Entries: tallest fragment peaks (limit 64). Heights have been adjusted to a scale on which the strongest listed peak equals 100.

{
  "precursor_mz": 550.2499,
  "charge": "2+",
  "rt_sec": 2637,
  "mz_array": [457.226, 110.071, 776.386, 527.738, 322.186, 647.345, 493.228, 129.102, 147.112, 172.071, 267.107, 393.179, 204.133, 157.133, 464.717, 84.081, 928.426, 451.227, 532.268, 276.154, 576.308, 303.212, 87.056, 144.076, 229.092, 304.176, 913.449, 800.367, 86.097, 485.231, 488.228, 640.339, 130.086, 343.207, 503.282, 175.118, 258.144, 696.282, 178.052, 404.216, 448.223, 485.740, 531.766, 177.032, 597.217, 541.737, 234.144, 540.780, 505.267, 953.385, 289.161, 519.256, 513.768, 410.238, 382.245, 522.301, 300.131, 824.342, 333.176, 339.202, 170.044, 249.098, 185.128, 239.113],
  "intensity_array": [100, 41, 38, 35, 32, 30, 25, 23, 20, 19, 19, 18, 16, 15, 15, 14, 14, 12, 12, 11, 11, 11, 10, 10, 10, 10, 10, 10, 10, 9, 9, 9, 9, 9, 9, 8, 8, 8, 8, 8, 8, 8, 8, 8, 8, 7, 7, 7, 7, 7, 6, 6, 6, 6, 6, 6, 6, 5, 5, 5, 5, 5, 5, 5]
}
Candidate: [+57.0215]-GGGAC[+57.0215]HVQEK
P(correct): 75%
Could also be: something else (confidence 25%)
Precursor neutral mass: 1098.485 Da
Fragment assignments:
m/z 84.081: imm K-NH3
m/z 87.056: a1
m/z 110.071: imm H
m/z 129.102: y1-H2O
m/z 130.086: y1-NH3
m/z 144.076: a2
m/z 147.112: y1
m/z 172.071: b2
m/z 229.092: b3
m/z 258.144: y2-H2O
m/z 276.154: y2
m/z 300.131: b4
m/z 404.216: y3
m/z 464.717: y8++
m/z 493.228: y9++
m/z 503.282: y4
m/z 541.737: precursor-NH3++
m/z 597.217: b6
m/z 640.339: y5
m/z 696.282: b7
m/z 800.367: y6
m/z 824.342: b8
m/z 928.426: y8
m/z 953.385: b9

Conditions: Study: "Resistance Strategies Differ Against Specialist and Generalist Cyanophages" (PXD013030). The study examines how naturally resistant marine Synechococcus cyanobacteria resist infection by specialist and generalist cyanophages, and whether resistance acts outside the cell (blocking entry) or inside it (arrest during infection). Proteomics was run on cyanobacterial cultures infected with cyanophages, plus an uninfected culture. Sample details: organism: Synechococcus; treatment: cyanophage infection. Proteins were subjected to digestion with trypsin. The fragmentation method was HCD, and the measurements were made on Q Exactive.